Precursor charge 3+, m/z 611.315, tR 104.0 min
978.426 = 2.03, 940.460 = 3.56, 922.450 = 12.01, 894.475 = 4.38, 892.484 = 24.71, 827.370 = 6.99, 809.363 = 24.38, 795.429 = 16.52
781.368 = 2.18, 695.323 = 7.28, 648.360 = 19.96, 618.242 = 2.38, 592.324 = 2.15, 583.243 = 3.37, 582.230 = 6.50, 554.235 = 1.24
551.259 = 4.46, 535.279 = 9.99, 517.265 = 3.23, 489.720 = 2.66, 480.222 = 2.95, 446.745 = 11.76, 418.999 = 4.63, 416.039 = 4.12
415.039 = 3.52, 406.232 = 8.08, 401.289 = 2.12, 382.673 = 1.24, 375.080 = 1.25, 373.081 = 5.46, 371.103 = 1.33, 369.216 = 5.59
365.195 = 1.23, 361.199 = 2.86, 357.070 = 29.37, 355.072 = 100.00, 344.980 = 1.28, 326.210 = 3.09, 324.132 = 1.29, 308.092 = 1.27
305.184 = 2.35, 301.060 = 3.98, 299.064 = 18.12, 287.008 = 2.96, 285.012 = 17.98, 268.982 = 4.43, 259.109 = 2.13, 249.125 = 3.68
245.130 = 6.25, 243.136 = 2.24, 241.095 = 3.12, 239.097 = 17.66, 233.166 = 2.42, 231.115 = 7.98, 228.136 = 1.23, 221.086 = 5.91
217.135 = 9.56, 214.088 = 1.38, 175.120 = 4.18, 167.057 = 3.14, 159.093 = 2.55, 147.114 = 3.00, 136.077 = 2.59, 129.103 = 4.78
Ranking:
1) EFADHLNIPFLETSAK [very strong]
Formula: C84H126N20O26
Calculated monoisotopic mass: 1830.9152 Da
Matched intensity: 36%
Cleavages seen: 8 of 15
Stretches of unproven order: E1-N7, S14-A15
Identified fragments: 129.103 is y1-H2O; 147.114 is y1; 249.125 is a2; 259.109 is b2-H2O; 305.184 is y3; 324.132 is int ADH; 365.195 is int HLN; 406.232 is y4; 446.745 is y8^2; 480.222 is int DHLN; 517.265 is y5-H2O; 535.279 is y5; 582.230 is b5-H2O; 648.360 is y6; 695.323 is b6-H2O; 795.429 is y7; 809.363 is b7-H2O; 827.370 is b7; 892.484 is y8; 922.450 is b8-H2O; 940.460 is b8

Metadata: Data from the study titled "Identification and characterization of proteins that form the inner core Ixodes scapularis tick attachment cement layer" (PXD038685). The study's record names Ixodes scapularis and Oryctolagus cuniculus. The sample: extract: urea protein extract, trypsin digest. Enzyme used for proteolysis: trypsin. Run on Q Exactive HF.